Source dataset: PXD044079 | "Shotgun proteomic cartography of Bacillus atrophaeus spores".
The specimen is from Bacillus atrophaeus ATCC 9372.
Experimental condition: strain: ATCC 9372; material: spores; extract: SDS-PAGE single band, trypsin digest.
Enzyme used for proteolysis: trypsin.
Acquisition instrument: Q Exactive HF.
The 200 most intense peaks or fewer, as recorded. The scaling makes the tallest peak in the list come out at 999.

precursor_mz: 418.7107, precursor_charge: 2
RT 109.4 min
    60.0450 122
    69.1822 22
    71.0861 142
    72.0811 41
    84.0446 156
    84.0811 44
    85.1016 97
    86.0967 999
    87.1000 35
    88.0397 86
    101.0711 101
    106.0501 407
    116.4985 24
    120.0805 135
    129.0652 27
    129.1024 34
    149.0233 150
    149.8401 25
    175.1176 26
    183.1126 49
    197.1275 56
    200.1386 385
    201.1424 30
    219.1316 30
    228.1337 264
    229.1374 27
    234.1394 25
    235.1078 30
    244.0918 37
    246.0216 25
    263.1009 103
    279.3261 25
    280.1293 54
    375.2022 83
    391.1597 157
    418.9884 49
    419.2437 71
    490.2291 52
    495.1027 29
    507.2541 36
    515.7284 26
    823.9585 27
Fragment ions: 106.0501 -> y(1) +S | 219.1316 -> y(2) +L | 228.1337 -> b(2) +NI | 375.2022 -> b(3) +F | 490.2291 -> b(4) +D | 88.0397 -> y(1)-H2O | 200.1386 -> a(2) | 235.1078 -> FD-CO internal | 244.0918 -> DQ internal | 263.1009 -> FD internal | 391.1597 -> FDQ internal | 60.0450 -> immonium S | 84.0446 -> immonium Q-NH3 | 86.0967 -> immonium L/I | 101.0711 -> immonium Q | 120.0805 -> immonium F | 87.1000 -> immonium L/I isotope | 201.1424 -> a(2) isotope | 229.1374 -> b(2) isotope
Interpretation: NIFDQLS
Estimated confidence: high
Elemental formula: C37H57N9O13 | Theoretical neutral mass: 835.4076 Da | Explained intensity: 75% | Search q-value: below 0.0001 | From protein: Thiol oxidation management factor putative acetyltransferase (BATR1942_03385, A0ABN3Z6Q2) | Location: 186-192 | Organism: Bacillus atrophaeus | Precursor neutral mass: 835.407 Da | Residues whose order the peaks leave open: N1-I2